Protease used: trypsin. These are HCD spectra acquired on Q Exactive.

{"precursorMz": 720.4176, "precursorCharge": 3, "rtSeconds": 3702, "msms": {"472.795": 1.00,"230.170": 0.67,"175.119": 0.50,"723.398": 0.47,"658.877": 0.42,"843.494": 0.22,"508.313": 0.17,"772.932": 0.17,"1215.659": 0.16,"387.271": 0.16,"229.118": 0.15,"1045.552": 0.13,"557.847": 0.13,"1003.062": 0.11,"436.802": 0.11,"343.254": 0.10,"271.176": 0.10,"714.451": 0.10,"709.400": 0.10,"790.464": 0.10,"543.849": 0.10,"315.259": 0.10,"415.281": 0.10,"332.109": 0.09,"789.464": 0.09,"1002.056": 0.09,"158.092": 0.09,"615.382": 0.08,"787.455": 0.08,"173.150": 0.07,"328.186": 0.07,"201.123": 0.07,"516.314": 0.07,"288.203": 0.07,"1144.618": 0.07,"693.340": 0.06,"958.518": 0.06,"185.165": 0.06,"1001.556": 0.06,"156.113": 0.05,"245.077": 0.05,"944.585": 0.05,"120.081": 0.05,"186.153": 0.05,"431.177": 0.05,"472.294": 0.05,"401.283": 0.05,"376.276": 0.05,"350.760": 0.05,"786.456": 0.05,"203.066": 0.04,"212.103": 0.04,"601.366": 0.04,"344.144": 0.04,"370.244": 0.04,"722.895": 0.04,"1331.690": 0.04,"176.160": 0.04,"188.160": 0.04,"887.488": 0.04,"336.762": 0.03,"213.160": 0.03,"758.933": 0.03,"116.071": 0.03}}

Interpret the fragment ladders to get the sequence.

The neutral mass of the precursor (m/z 720.4176, 3+) is 2158.231 Da.

y series | from C-terminus | start H2O + H+ (19.018):
y1 175.119: +156.101 = R
y2 288.203: +113.084 = L/I
y3 387.271: +99.068 = V
y4 516.314: +129.043 = E
y5 615.382: +99.068 = V
y6 714.451: +99.069 = V
y7 843.494: +129.043 = E
y8 958.518: +115.024 = D
y9 1045.552: +87.034 = S
y10 1144.618: +99.066 = V
y11 1215.659: +71.041 = A
What remains between the final y ion and the whole peptide (MH+)? 943.58 = a gap that this step does not resolve

b ions in order from the N-terminus, measured from a proton (1.007):
b1 343.254: +342.247 = L/I with the terminal +229.16
b? 944.585: +601.331 = a gap that this step does not resolve

These steps get as far as [TMT6plex]-L[601.331 Da]AVSDEVVEVLR, leaving the gaps open. I and L are not distinguished.

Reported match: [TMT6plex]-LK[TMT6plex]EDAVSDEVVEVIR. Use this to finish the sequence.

K[TMT6plex]ED weighs 601.327, for the gap of 601.331.
Total: 2158.225 Da calculated, 2158.231 Da from the precursor.

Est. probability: 0.99
Assigned peaks: 158.09 = y1-NH3, 175.12 = y1, 185.17 = internal-VI-CO, 201.12 = internal-EV-CO, 203.07 = internal-SD, 213.16 = internal-VI, 229.12 = internal-EV, 230.17 = cleaved tag, 245.08 = internal-ED, 271.18 = y2-NH3, 288.20 = y2, 315.26 = a1, 328.19 = internal-EVV, 332.11 = internal-SDE, 343.25 = b1, 344.14 = internal-DEV, 350.76 = b2++, 370.24 = y3-NH3, 387.27 = y3, 415.28 = b3++, 431.18 = internal-VSDE, 472.80 = b4++, 508.31 = b5++, 516.31 = y4, 557.85 = b6++, 601.37 = b7++, 615.38 = y5, 658.88 = b8++, 714.45 = y6, 723.40 = b9++, 772.93 = b10++, 843.49 = y7, 944.59 = b4, 958.52 = y8, 1045.55 = y9, 1144.62 = y10, 1215.66 = y11